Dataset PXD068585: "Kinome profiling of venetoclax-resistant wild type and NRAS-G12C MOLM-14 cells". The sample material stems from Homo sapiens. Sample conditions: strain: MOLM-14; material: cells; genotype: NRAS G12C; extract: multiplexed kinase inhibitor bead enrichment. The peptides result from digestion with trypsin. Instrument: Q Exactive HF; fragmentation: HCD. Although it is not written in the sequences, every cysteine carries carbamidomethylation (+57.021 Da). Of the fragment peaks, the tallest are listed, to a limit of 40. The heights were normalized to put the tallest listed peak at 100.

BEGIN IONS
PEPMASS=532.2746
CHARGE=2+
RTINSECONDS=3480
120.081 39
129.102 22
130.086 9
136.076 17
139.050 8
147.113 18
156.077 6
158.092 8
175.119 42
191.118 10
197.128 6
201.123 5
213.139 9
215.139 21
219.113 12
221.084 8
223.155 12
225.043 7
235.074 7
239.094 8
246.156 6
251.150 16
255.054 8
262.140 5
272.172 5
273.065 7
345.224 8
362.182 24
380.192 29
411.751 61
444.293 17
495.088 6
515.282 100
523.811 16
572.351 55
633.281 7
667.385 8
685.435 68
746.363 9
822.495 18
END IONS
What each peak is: {"147.113": "y1", "633.281": "y5", "746.363": "y6", "219.113": "b2", "129.102": "y1-H2O", "130.086": "y1-NH3", "191.118": "a2", "120.081": "imm. F"}
Call: FAVLDQDQK (prob. 75%)
Measured neutral mass: 1062.535 Da